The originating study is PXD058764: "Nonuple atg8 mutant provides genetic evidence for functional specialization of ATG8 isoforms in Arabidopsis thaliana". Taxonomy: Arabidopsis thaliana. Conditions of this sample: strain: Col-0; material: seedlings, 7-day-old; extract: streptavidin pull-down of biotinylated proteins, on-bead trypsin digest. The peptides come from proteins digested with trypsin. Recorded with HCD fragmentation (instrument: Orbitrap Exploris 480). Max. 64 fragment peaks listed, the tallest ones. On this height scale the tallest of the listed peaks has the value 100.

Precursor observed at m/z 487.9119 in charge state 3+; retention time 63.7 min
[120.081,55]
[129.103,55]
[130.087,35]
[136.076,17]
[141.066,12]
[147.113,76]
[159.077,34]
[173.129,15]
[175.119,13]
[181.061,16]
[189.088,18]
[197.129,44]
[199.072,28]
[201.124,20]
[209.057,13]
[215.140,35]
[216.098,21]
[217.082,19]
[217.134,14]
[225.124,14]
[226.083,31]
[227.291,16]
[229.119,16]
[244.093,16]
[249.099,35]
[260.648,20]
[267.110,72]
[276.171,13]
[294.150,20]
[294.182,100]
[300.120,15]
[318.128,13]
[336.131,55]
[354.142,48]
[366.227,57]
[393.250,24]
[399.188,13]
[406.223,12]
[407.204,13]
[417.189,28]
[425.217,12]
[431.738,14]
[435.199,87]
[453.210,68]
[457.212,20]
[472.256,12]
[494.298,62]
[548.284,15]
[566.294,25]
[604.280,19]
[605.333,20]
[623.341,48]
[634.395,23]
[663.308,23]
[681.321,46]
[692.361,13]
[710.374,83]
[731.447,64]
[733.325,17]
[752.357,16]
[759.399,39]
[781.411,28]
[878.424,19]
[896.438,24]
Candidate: EHSVIDASETVFK
Estimated probability: 99%
Monoisotopic mass: 1460.7147 Da
Mass error: -0.6 ppm
Cleavages seen: 11 of 12
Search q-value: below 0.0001
Annotated peaks: 120.081: F immonium | 129.103: y1-H2O | 130.087: y1-NH3 | 141.066: int(AS-H2O) | 147.113: y1 | 159.077: int(AS) | 173.129: int(TV-CO) | 189.088: int(SE-CO) | 197.129: y3^2 | 199.072: int(SE-H2O) | 201.124: int(TV) | 217.082: int(SE) | 229.119: int(ID) | 249.099: b2-H2O | 267.110: b2 | 276.171: y2-H2O | 294.182: y2 | 300.120: int(SET-H2O) | 318.128: int(SET) | 336.131: b3-H2O | 354.142: b3 | 393.250: y3 | 425.217: a4 | 435.199: b4-H2O | 453.210: b4 | 494.298: y4 | 548.284: b5-H2O | 566.294: b5 | 605.333: y5-H2O | 623.341: y5 | 663.308: b6-H2O | 681.321: b6 | 692.361: y6-H2O | 710.374: y6 | 752.357: b7 | 781.411: y7 | 878.424: y8-H2O | 896.438: y8